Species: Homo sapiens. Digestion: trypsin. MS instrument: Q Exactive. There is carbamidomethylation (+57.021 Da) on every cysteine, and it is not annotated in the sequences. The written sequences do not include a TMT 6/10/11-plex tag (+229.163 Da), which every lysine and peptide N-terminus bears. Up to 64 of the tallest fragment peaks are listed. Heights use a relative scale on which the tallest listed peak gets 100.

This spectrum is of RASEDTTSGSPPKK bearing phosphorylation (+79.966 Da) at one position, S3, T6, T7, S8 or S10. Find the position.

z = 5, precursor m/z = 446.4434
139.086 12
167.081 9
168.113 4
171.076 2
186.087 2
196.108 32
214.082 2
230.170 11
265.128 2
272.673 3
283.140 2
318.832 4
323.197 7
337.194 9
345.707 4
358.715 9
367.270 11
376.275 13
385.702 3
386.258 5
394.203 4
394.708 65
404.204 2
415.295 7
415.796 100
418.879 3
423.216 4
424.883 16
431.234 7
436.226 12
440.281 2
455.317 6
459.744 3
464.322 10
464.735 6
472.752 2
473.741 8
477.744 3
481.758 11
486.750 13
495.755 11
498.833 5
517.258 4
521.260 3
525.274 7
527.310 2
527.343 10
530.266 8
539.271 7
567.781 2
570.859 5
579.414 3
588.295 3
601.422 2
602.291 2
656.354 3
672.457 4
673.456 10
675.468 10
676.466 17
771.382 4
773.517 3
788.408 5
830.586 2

Take b8 2+ at 539.271 and b9 2+ at 567.781: this evidence fits S10 and not S8. A modification at S10 accounts for b7 2+ at 495.755, b8 2+ at 539.271 and b9 2+ at 567.781, whereas one at T7 does not. Fits S10, not T6: b7 2+ at 495.755, b8 2+ at 539.271 and b9 2+ at 567.781. Site assignment: S10 (RASEDTTSGS(ph)PPKK).

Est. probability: 98%
Explained peaks: intact tag at 230.170; b3 2+ at 272.673; b4 2+ at 337.194; y2 2+ at 367.270; y1 at 376.275; b5-H2O 2+ at 385.702; b5 2+ at 394.708; y3 2+ at 415.796; b6-H2O 2+ at 436.226; b2-NH3 at 440.281; internal-PK at 455.317; y4 2+ at 464.322; b7-H2O 2+ at 486.750; b7 2+ at 495.755; y5-H3PO4 2+ at 498.833; b3-NH3 at 527.310; y6-H3PO4 2+ at 527.343; b8-H2O 2+ at 530.266; b8 2+ at 539.271; b9 2+ at 567.781; y7-H3PO4 2+ at 570.859; b10-H3PO4 2+ at 602.291; b4-NH3 at 656.354; b5-NH3 at 771.382; b5 at 788.408; y3 at 830.586